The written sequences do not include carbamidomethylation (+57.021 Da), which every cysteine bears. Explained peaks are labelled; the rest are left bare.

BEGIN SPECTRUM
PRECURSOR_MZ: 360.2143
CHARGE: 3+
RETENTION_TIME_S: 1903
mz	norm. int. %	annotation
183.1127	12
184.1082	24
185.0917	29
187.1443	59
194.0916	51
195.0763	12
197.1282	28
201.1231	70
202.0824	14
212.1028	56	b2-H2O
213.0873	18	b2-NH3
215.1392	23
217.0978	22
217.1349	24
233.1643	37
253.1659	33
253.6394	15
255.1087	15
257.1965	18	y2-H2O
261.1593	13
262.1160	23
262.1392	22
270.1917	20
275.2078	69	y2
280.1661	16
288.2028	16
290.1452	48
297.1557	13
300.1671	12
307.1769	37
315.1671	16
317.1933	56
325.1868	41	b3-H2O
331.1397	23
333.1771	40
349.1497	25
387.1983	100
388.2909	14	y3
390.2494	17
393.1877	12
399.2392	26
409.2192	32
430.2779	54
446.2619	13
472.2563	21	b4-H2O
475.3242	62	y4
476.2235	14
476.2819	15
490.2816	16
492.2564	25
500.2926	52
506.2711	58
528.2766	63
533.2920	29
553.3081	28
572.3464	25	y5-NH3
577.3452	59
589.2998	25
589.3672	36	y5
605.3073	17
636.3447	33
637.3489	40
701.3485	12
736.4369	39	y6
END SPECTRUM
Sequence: QTIFNSIKK (99%)
Theoretical neutral mass: 1077.6182 Da
Precursor mass error: +2.6 ppm
Backbone bonds with an ion: 5 of 8
Protein match: Pyruvate dehydrogenase E1 component subunit beta (LMXM_25_1710, E9AXQ3)
Protein positions: 269-277
Protein's organism: Leishmania mexicana
Stretches of unproven order: Q1-I3

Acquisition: The sample under study is from Leishmania mexicana MHOM/GT/2001/U1103. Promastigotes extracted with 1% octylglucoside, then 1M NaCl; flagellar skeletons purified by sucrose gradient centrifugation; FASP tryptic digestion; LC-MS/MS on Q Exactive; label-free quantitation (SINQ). Sample details: strain: MHOM/GT/2001/U1103 Cas9 T7; material: flagellar skeletons (axonemes) of promastigotes; genotype: parental (Cas9 T7); extract: detergent- and salt-insoluble flagellar skeleton fraction. The digesting enzyme was trypsin. The spectra come from Q Exactive, and fragmentation was by HCD.